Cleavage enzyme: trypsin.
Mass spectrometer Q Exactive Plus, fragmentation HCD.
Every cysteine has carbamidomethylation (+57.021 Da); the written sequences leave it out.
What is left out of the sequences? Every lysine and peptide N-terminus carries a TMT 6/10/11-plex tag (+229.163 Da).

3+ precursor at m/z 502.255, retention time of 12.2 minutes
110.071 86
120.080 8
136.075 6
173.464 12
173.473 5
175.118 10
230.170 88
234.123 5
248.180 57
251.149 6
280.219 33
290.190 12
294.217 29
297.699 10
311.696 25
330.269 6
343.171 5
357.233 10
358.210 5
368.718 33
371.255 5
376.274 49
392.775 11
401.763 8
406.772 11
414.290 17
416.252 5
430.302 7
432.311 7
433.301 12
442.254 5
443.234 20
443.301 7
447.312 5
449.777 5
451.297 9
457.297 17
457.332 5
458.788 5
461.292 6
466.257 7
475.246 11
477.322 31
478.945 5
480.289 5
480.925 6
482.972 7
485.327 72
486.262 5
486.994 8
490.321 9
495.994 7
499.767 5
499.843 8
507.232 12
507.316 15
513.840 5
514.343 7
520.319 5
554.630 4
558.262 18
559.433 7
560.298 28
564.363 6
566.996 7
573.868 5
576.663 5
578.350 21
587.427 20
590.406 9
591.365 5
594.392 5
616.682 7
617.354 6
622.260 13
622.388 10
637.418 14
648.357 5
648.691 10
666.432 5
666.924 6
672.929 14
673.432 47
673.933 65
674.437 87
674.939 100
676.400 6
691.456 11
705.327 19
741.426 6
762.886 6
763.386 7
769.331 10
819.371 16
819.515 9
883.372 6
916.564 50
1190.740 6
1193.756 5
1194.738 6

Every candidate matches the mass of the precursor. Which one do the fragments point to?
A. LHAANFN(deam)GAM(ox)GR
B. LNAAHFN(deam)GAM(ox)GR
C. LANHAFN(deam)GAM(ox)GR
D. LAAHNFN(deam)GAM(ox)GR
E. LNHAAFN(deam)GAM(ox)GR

Answer: D, LAAHNFN(deam)GAM(ox)GR.

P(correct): 99%
Annotated peaks: {"175.118": "y1", "507.232": "y5", "622.260": "y6", "769.331": "y7", "883.372": "y8", "414.290": "b2", "485.327": "b3", "622.388": "b4", "311.696": "b4^2", "368.718": "b5^2", "442.254": "b6^2", "499.767": "b7^2", "443.234": "y5-CH4SO", "558.262": "y6-CH4SO", "705.327": "y7-CH4SO", "819.371": "y8-CH4SO", "457.332": "a3", "594.392": "a4", "480.925": "precursor-CH4SO^3", "110.071": "imm. H", "120.080": "imm. F", "230.170": "intact tag"}